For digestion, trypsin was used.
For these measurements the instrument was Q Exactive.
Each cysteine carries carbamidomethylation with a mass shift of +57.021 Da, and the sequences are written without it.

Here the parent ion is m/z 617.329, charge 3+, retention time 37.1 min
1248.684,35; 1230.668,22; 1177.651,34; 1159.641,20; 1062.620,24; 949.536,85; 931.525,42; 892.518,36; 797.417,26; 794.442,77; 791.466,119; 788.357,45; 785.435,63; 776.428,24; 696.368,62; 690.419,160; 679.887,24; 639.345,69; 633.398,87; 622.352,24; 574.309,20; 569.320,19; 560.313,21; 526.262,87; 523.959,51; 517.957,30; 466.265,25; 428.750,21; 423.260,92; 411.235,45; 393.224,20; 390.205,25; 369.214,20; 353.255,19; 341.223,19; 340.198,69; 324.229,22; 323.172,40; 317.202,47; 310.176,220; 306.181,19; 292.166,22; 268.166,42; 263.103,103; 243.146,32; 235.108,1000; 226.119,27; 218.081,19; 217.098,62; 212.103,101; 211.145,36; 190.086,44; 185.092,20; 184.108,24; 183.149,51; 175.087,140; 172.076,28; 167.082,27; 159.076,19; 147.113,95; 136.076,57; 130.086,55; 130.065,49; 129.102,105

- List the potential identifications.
  DFPNKADLGTTGPIIYK
Certainty: 99%

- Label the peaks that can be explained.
  - y1-H2O, 129.10
- y1-NH3, 130.09
- Y immonium, 136.08
- y1, 147.11
- internal GT, 159.08
- internal PI-CO, 183.15
- internal PN-CO, 184.11
- internal PI, 211.15
- internal PN, 212.10
- a2, 235.11
- internal NK, 243.15
- b2, 263.10
- internal GPI, 268.17
- y2-H2O, 292.17
- y2, 310.18
- y5++, 317.20
- internal PII, 324.23
- internal PNK, 340.20
- internal TGPI, 369.21
- internal PNKA, 411.24
- y3, 423.26
- y9-H2O++, 466.27
- internal PNKAD, 526.26
- y5, 633.40
- internal PNKADL, 639.35
- y13-H2O++, 679.89
- y6, 690.42
- y15-H2O++, 785.44
- b7, 788.36
- y7, 791.47
- y15++, 794.44
- y8, 892.52
- y9-H2O, 931.53
- y9, 949.54
- y10, 1062.62
- y11-H2O, 1159.64
- y11, 1177.65
- y12-H2O, 1230.67
- y12, 1248.68

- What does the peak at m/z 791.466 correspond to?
  Assignment for m/z 791.466: y7, i.e. the last 7 residues (TGPIIYK), charge 1+.